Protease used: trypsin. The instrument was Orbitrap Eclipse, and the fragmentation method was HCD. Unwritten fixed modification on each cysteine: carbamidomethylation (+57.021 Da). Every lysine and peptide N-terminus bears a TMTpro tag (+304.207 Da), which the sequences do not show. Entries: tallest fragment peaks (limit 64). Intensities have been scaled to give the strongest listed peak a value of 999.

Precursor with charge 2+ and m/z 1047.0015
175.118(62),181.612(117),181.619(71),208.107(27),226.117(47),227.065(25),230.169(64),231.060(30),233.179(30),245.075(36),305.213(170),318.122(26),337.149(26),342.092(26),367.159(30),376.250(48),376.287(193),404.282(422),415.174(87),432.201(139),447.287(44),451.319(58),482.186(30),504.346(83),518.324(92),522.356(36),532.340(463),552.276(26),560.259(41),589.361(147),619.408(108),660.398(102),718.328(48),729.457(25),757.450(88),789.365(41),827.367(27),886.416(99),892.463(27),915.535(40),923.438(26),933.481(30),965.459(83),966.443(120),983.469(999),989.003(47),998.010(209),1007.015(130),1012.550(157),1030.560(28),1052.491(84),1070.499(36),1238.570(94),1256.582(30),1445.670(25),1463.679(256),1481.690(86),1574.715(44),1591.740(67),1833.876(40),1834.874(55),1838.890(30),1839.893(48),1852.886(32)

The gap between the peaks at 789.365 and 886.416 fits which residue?
Subtraction gives 97.051, which matches the residue mass of proline (P) (97.053).

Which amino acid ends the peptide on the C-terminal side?
Arginine, written R.

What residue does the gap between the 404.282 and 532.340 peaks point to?
Observed 128.058, residue mass 128.059, matched to glutamine (Q).

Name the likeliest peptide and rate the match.
VQPQWS[Phospho]PPAGTQPCR [very strong]

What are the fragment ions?
175.118 is y1, 432.201 is y3, 560.259 is y4, 718.328 is y6, 789.365 is y7, 886.416 is y8, 983.469 is y9, 404.282 is b1, 532.340 is b2, 757.450 is b4, 318.122 is y2-NH3, 415.174 is y3-NH3, 965.459 is y9-H2O, 966.443 is y9-NH3, 1052.491 is y10-H3PO4, 1238.570 is y11-H3PO4, 1463.679 is y13-H3PO4, 1591.740 is y14-H3PO4, 1012.550 is b6-H3PO4, 376.287 is a1, 504.346 is a2, 729.457 is a4, 998.010 is prec-H3PO4 2+, 226.117 is internal QP, 552.276 is internal PPAGTQ, 305.213 is tag ion

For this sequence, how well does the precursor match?
Expected m/z 1047.0016; deviation -0.1 ppm.

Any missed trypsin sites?
No site was missed.

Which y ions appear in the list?
y1, y3, y4, y6, y7, y8 and y9.